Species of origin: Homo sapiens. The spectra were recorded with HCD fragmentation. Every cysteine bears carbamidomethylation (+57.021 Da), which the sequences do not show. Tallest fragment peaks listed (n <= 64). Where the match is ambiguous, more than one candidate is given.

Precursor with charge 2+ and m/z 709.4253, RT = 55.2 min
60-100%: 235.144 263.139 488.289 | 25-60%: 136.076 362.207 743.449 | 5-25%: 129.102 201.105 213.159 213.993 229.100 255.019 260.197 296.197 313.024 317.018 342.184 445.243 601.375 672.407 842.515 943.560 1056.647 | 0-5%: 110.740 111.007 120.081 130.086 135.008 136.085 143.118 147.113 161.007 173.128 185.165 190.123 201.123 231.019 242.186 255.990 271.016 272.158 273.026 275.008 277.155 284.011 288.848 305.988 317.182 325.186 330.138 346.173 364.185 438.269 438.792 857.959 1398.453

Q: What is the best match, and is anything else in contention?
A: YVVLTVAALPMLK
How sure: firm, 99%
Could also be: n/a

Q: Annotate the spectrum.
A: 147.113 -> y1; 260.197 -> y2; 488.289 -> y4; 601.375 -> y5; 672.407 -> y6; 743.449 -> y7; 842.515 -> y8; 943.560 -> y9; 1056.647 -> y10; 263.139 -> b2; 362.207 -> b3; 129.102 -> y1-18; 130.086 -> y1-17; 242.186 -> y2-18; 235.144 -> a2; 173.128 -> internal-TV-28; 185.165 -> internal-VL-28; 201.105 -> internal-PM-28; 201.123 -> internal-TV; 213.159 -> internal-VL; 229.100 -> internal-PM; 272.158 -> internal-TVA; 342.184 -> internal-LPM; 136.076 -> immonium Y

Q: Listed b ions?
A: b2 and b3.

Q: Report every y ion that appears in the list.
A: y1, y2, y4, y5, y6, y7, y8, y9 and y10.